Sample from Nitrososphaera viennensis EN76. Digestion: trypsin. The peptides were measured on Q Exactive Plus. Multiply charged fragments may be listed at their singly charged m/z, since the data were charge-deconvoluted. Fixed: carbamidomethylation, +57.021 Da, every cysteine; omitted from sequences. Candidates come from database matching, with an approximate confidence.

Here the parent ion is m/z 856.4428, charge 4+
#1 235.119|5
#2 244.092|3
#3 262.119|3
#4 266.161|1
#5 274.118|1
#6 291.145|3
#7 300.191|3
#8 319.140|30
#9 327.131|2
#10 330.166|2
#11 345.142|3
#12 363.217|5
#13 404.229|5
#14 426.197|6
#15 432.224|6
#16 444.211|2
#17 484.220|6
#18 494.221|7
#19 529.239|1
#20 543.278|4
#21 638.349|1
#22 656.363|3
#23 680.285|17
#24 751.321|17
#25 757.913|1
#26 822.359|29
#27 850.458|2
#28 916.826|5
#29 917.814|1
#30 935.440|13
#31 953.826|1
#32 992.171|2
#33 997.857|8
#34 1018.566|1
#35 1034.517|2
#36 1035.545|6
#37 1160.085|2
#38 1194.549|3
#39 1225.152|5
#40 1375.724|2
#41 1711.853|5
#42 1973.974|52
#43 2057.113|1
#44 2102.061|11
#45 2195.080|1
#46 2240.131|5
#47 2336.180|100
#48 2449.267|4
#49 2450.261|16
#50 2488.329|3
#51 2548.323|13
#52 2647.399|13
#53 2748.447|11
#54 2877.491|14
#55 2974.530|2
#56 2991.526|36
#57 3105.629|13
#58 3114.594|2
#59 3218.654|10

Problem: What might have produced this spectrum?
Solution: GFNLNETVVLPHKPSRQPTICVIAAGEMGMR
Confidence: 99%

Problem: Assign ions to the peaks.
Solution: y4+ 494.221 | y6+ 680.285 | y7+ 751.321 | y8+ 822.359 | y9+ 935.440 | y10+ 1034.517 | y11+ 1194.549 | y18+ 1973.974 | y19+ 2102.061 | y21+ 2336.180 | y22+ 2449.267 | y23+ 2548.323 | y24+ 2647.399 | y25+ 2748.447 | y25+++ 916.826 | y26+ 2877.491 | y27+ 2991.526 | y27+++ 997.857 | y28+++ 1035.545 | y29+ 3218.654 | b3+ 319.140 | b4+ 432.224 | b22+ 2488.329 | y21-NH3++ 1160.085 | y27-NH3+ 2974.530 | b5-NH3+ 529.239 | a3+ 291.145 | a4+ 404.229 | int. PH 235.119 | int. NE 244.092 | int. FN 262.119 | int. HK 266.161 | int. TVV 300.191 | int. NET-H2O 327.131 | int. ETV 330.166 | int. NET 345.142 | int. PHK 363.217 | int. NETV 444.211

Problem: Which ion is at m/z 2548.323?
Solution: That peak, m/z 2548.323, is y23+: the last 23 residues (VLPHKPSRQPTICVIAAGEMGMR), charge 1+.

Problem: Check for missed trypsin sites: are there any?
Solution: 1 altogether: after R16.